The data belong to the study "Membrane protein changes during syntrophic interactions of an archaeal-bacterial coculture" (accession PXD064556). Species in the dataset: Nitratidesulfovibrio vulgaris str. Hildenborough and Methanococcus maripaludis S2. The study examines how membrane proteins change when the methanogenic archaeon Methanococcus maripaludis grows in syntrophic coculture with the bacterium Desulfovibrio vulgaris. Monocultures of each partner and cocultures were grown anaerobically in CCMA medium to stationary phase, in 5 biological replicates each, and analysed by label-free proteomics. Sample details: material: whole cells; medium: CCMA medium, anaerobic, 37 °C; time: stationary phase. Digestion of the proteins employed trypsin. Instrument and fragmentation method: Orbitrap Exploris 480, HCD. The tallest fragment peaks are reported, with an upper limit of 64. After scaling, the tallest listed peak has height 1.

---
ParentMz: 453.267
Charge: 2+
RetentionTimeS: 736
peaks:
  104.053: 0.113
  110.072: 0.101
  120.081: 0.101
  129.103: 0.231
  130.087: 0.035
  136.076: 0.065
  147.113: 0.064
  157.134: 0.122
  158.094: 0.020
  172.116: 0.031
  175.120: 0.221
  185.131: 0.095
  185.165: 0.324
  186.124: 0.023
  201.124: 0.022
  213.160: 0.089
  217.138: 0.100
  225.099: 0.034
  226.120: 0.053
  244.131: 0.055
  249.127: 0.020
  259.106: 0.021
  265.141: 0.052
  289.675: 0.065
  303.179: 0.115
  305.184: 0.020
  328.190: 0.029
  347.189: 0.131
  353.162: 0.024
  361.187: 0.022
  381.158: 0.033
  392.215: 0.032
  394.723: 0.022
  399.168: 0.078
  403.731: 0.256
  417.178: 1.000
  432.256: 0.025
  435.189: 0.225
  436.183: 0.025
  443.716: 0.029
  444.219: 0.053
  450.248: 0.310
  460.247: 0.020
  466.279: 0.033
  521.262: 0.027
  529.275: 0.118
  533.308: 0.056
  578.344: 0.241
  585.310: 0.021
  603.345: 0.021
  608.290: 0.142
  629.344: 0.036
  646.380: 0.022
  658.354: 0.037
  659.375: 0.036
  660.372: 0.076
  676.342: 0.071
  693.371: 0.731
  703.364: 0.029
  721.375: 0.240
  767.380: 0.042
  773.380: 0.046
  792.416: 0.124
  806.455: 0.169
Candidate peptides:
1. VLDKFGAR (prob. 99%)
Mods: none
Explained intensity: 44%
Source protein: Thioredoxin, putative (DVU_0378, Q72F37)
Taxon: Nitratidesulfovibrio vulgaris
Neutral mass: 904.519 Da
Order not fixed by the main ion series: none
Interpreted peaks: y1 +R (175.120), y3 +GA (303.179), y4 +F (450.248), y5 +K (578.344), y5^2 (289.675), y6 +D (693.371), y6^2 (347.189), y7 +L (806.455), y7^2 (403.731), b2 +VL (213.160), b3 +D (328.190), b6 +KFG (660.372), y1-NH3 (158.094), y6-NH3 (676.342), y7-H2O^2 (394.723), a2 (185.165), int. DK (244.131), immonium F (120.081)